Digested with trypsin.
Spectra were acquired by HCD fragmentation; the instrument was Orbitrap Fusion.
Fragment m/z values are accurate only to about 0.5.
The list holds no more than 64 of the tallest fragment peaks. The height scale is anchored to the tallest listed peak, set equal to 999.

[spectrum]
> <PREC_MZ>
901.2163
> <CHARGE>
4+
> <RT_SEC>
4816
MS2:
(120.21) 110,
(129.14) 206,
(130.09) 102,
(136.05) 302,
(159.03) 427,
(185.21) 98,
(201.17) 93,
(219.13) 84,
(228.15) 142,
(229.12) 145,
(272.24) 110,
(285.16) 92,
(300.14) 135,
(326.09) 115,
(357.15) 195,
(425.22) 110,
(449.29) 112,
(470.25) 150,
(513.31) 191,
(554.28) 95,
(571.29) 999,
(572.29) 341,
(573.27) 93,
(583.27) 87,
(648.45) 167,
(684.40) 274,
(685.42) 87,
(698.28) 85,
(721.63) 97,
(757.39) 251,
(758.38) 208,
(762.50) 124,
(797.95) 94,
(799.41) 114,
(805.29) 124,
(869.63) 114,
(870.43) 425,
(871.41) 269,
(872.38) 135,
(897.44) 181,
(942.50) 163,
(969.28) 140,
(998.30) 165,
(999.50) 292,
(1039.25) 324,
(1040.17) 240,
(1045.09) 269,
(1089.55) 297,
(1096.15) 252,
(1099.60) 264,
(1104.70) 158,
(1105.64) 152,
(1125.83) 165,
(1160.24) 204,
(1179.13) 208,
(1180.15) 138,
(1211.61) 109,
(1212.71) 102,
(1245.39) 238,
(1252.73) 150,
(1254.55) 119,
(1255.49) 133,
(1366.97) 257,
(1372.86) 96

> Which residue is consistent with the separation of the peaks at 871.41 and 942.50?
The gap comes to 71.09. The residue that fits is alanine (A), residue mass 71.04.

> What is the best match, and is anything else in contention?
* GAVEIIFKGHQDVEAAQAEYVEKFANPFPAAVR (very strong)

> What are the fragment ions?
{"129.14": "b2", "136.05": "immonium Y", "228.15": "b3", "357.15": "b4", "470.25": "b5", "513.31": "y5", "583.27": "b6", "648.45": "b12++", "757.39": "y7", "762.50": "b14++", "797.95": "b15++", "869.63": "y15++", "871.41": "y8", "872.38": "y8 13C", "897.44": "b17++ or b9-H2O", "942.50": "y9", "969.28": "y17++", "1045.09": "y28+++", "1089.55": "y10", "1104.70": "y20++", "1125.83": "y30+++", "1211.61": "y22++", "1372.86": "y25++"}

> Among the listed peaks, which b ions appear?
b2, b3, b4, b5, b6, b12, b14 and b15.